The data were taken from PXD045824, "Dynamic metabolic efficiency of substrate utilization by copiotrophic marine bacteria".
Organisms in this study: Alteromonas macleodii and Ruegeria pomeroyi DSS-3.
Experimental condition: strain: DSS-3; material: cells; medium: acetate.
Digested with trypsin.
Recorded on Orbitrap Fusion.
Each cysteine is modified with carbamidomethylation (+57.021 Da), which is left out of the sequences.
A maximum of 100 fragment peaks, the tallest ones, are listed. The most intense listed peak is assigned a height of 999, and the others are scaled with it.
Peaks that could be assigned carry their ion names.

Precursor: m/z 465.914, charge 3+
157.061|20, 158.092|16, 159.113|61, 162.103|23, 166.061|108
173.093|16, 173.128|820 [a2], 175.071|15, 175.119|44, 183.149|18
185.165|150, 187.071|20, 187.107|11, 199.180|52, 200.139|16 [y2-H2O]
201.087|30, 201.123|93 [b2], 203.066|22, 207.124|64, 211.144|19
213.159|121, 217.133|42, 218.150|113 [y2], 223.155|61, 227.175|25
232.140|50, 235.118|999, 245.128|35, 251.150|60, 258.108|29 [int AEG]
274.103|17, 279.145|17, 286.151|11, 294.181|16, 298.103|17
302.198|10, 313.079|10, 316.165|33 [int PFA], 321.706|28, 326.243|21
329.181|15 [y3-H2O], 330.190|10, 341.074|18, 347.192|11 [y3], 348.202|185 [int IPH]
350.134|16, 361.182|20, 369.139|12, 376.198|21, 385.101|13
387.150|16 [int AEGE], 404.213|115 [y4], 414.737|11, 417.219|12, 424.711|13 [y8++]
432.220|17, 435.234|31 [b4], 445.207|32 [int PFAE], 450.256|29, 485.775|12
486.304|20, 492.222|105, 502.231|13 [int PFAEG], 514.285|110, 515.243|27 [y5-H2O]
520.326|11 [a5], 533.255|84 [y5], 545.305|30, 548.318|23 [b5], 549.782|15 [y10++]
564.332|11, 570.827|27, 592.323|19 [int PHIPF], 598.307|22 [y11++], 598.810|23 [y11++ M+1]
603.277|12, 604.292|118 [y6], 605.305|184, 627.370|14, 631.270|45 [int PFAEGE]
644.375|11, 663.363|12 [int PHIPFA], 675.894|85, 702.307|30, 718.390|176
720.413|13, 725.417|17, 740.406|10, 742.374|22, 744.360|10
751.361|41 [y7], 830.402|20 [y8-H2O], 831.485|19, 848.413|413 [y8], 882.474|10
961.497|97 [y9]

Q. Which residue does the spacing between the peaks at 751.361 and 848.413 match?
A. Between the peaks lies a gap of 97.052, matching proline (P), for which the residue mass is 97.053.

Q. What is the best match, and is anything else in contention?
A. SIPHIPFAEGEAK
Conf.: 0.99

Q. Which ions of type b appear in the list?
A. b2, b4 and b5.